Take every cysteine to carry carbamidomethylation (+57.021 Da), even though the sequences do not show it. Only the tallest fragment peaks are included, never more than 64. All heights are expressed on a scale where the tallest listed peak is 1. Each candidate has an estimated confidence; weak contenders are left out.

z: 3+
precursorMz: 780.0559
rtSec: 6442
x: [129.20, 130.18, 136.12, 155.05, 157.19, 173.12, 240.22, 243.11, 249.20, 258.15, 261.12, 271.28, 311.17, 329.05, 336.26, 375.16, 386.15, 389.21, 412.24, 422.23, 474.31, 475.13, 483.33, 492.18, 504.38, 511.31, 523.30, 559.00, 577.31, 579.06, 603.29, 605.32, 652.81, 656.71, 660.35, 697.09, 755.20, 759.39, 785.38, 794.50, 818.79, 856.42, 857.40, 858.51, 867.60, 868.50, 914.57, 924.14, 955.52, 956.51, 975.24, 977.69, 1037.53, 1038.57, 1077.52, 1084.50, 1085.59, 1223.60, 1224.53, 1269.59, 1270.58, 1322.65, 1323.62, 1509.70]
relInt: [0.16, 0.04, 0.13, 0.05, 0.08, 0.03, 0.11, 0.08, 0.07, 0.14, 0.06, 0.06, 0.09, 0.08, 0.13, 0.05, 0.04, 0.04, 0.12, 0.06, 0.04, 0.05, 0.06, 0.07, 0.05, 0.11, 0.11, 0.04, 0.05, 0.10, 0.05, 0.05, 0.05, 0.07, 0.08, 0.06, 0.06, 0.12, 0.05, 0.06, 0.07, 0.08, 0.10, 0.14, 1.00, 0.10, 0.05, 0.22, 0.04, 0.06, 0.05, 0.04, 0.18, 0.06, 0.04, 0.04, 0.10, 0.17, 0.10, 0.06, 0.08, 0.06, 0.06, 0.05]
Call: GVTAYLPGAGEVWYDVHTFQK
Match confidence: near certain, 99%
Modifications: none
Molecular formula: C110H156N26O31
Bonds covered: 11 of 20
Source protein: Neutral alpha-glucosidase AB (ganabb, F1Q6Z9)
Taxon: Danio rerio
Neutral mass: 2337.146 Da
Order taken from the database: G1-V2, P7-E11, Y14-V16, F19-K21
Fragment assignments: a2 or y1-H2O = 129.20; immonium Y = 136.12; b2 = 157.19; b3-H2O = 240.22; b3 = 258.15; b4-H2O = 311.17; b4 = 329.05; y3 = 422.23; b5-H2O = 474.31; b5 = 492.18; y4 = 523.30; a6 = 577.31; y15(3+) = 579.06; b6 = 605.32; y10-H2O(2+) = 652.81; y5 = 660.35; y6 or b8 = 759.39; y7-H2O = 856.42; y7-NH3 = 857.40; y15-H2O(2+) = 858.51; y15(2+) = 867.60; y16(2+) = 924.14; y8 = 1037.53; y8 13C = 1038.57; y9 = 1223.60; y9 13C = 1224.53; y10 = 1322.65; y10 13C = 1323.62

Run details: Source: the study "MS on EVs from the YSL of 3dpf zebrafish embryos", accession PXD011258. The sample originates from Danio rerio. The sample: material: extracellular vesicles. Proteins were proteolysed with trypsin. Setup: LTQ Orbitrap, HCD. Fragment tolerance: 0.5 m/z.